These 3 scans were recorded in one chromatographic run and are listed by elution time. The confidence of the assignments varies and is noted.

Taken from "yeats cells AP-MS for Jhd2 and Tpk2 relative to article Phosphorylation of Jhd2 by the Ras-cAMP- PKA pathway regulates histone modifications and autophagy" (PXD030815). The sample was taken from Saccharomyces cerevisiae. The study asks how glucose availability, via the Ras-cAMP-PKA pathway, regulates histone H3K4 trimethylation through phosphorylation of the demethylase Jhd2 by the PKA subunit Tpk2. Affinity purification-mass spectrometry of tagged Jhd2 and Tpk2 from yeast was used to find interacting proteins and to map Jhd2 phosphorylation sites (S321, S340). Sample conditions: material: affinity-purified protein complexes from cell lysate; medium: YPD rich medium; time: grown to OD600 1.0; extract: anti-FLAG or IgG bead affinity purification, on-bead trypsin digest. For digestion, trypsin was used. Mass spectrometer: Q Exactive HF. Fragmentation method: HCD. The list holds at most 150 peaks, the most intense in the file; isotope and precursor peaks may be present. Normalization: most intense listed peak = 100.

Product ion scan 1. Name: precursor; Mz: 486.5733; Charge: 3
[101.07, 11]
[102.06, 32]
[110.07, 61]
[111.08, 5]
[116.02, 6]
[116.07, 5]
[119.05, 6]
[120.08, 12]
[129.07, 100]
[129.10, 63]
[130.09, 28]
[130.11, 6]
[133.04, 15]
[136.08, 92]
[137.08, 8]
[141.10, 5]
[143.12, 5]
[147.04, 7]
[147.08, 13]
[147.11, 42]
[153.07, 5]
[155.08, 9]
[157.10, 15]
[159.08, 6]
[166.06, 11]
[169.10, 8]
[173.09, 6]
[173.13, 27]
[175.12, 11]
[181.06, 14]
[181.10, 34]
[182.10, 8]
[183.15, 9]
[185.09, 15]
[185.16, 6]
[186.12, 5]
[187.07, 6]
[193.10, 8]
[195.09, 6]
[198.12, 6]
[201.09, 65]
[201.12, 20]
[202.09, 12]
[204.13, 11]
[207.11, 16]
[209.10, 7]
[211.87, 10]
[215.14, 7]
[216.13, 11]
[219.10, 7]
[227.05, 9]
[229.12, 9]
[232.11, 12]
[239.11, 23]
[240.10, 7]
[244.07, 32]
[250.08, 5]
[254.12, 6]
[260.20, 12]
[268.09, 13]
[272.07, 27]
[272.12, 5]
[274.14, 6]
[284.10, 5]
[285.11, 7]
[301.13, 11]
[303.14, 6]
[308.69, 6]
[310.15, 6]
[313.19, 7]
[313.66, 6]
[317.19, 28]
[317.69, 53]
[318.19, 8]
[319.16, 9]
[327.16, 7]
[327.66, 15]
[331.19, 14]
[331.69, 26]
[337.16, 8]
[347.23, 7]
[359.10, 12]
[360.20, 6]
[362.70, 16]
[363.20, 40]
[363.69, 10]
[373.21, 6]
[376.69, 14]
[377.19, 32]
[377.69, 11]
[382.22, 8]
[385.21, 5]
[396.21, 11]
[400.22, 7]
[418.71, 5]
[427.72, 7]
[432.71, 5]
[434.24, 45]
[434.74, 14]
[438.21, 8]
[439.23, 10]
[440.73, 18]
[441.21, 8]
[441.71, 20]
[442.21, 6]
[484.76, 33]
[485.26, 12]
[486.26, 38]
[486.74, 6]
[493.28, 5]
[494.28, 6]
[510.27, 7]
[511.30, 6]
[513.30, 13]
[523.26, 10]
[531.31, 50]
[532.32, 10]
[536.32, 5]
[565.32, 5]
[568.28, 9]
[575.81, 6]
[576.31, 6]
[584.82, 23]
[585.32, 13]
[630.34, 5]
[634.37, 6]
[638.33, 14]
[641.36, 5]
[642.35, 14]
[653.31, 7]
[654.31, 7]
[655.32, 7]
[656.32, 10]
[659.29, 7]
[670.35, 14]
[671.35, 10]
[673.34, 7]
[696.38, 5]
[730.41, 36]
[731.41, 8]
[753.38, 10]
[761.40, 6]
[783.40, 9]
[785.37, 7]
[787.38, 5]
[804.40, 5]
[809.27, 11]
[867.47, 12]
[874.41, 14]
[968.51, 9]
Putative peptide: EC(+57.02)SLTHAQPSSLK (high, 99%)
Fragment annotation:
* 101.07 = immonium Q
* 102.06 = a1
* 110.07 = immonium H
* 111.08 = immonium H isotope
* 129.10 = y1-H2O
* 130.09 = y1-NH3
* 130.11 = y1-H2O isotope
* 133.04 = immonium C(cam)
* 147.11 = y1
* 254.12 = internal-PSS-H2O
* 260.20 = y2
* 272.07 = b2-H2O
* 272.12 = internal-PSS
* 310.15 = internal-THA
* 337.16 = internal-HAQ
* 347.23 = y3
* 359.10 = b3-H2O
* 385.21 = internal-PSSL
* 434.24 = y8++
* 434.74 = y8++ isotope
* 439.23 = internal-SLTH
* 484.76 = y9++
* 485.26 = y9++ isotope
* 513.30 = y5-H2O
* 531.31 = y5
* 532.32 = y5 isotope
* 575.81 = y11-H2O++
* 576.31 = y11-NH3++
* 584.82 = y11++
* 585.32 = y11++ isotope
* 641.36 = y6-H2O
* 642.35 = y6-NH3
* 656.32 = y12-NH3++
* 730.41 = y7
* 731.41 = y7 isotope
* 867.47 = y8
* 968.51 = y9

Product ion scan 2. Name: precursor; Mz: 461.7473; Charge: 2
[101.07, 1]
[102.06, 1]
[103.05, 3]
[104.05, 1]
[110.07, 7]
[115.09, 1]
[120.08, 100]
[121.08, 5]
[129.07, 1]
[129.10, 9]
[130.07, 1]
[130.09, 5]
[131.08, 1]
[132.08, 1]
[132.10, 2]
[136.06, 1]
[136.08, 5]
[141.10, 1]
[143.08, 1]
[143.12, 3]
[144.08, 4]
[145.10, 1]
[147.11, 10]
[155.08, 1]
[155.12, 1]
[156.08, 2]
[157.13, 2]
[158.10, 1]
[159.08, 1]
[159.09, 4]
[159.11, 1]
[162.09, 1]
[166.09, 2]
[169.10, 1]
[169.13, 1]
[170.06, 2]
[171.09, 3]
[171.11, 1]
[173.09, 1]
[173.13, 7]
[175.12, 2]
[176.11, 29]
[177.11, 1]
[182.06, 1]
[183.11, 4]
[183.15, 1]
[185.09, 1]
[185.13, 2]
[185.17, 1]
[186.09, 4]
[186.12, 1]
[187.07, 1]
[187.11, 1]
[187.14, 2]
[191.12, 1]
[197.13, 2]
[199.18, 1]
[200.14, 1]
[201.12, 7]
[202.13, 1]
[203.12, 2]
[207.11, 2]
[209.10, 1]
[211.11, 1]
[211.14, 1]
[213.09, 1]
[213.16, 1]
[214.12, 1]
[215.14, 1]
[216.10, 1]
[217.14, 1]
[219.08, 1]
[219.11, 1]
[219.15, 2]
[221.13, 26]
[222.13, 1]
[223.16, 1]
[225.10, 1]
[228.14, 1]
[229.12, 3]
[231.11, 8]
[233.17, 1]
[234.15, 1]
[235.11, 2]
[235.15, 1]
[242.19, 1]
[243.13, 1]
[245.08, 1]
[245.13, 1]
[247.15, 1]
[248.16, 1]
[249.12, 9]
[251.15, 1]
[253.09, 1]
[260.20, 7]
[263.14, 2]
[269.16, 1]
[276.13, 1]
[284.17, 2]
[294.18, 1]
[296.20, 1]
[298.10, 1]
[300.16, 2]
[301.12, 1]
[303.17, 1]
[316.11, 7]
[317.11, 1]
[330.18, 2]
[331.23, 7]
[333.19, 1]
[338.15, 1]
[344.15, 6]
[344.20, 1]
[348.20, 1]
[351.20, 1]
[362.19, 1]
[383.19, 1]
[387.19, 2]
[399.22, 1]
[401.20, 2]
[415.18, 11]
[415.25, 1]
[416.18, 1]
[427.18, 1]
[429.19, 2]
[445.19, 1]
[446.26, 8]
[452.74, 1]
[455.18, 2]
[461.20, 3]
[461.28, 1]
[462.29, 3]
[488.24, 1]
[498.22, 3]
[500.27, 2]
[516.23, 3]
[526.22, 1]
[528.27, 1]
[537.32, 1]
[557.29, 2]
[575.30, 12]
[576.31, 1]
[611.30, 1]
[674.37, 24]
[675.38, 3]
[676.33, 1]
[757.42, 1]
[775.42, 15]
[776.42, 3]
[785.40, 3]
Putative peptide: FTVEDAIK (high, 99%)
Fragment annotation:
* 102.06 = immonium E
* 120.08 = immonium F
* 121.08 = immonium F isotope
* 129.10 = y1-H2O
* 130.09 = y1-NH3
* 147.11 = y1
* 157.13 = internal-AI-CO
* 159.08 = internal-DA-CO
* 173.13 = internal-TV-CO
* 183.11 = internal-TV-H2O
* 185.13 = internal-AI
* 187.07 = internal-DA
* 201.12 = internal-TV
* 202.13 = internal-TV isotope
* 211.11 = internal-VE-H2O
* 221.13 = a2
* 222.13 = a2 isotope
* 229.12 = internal-VE
* 231.11 = b2-H2O
* 242.19 = y2-H2O
* 245.08 = internal-ED
* 249.12 = b2
* 260.20 = y2
* 298.10 = internal-EDA-H2O
* 300.16 = internal-DAI
* 316.11 = internal-EDA
* 317.11 = internal-EDA isotope
* 330.18 = b3-H2O
* 331.23 = y3
* 344.15 = internal-VED
* 348.20 = b3
* 415.18 = internal-VEDA
* 416.18 = internal-VEDA isotope
* 445.19 = internal-TVED
* 446.26 = y4
* 452.74 = precursor-H2O++
* 557.29 = y5-H2O
* 575.30 = y5
* 576.31 = y5 isotope
* 674.37 = y6
* 675.38 = y6 isotope
* 757.42 = y7-H2O
* 775.42 = y7
* 776.42 = y7 isotope

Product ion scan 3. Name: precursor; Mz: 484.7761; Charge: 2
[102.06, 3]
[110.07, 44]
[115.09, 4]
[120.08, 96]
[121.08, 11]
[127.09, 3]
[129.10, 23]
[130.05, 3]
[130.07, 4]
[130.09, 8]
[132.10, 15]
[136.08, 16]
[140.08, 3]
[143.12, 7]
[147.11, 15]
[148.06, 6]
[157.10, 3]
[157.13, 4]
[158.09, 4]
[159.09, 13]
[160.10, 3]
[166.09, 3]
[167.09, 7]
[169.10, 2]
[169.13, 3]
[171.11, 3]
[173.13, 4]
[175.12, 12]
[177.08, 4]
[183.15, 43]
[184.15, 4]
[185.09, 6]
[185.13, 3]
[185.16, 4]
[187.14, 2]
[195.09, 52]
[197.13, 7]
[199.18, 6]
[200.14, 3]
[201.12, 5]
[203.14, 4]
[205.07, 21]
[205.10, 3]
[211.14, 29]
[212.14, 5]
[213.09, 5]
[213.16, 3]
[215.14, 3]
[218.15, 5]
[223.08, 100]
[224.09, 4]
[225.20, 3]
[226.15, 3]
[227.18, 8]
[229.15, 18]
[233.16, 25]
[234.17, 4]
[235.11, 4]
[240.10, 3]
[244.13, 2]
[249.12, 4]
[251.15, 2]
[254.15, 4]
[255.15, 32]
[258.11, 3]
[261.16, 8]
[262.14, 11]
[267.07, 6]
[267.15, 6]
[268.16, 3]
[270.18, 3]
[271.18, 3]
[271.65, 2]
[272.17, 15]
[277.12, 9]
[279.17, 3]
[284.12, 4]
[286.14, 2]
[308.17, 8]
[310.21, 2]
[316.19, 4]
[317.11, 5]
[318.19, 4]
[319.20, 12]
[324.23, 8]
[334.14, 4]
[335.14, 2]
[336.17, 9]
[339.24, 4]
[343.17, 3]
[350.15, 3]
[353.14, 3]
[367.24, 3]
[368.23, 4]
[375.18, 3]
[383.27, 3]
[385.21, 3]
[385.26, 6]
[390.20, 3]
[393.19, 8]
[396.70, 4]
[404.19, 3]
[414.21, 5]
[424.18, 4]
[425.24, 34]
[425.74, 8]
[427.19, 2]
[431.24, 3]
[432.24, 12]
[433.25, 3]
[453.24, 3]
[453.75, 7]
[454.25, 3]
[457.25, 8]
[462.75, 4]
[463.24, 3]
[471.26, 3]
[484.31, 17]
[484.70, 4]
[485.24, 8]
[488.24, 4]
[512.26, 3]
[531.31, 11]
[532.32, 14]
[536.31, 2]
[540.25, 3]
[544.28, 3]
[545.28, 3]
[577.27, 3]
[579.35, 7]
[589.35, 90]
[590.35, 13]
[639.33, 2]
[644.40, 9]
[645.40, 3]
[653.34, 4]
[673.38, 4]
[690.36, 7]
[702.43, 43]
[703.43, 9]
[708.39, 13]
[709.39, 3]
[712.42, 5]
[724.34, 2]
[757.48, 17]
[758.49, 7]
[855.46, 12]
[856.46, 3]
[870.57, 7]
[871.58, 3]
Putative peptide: IFEFLTAK (medium, 80%) or other (very low, 20%)
Fragment annotation:
* 102.06 = immonium E
* 120.08 = immonium F
* 121.08 = immonium F isotope
* 129.10 = y1-H2O
* 130.09 = y1-NH3
* 147.11 = y1
* 200.14 = y2-H2O
* 201.12 = y2-NH3
* 218.15 = y2
* 233.16 = a2
* 234.17 = a2 isotope
* 261.16 = b2
* 319.20 = y3
* 390.20 = b3
* 579.35 = y5
* 708.39 = y6
* 855.46 = y7
* 856.46 = y7 isotope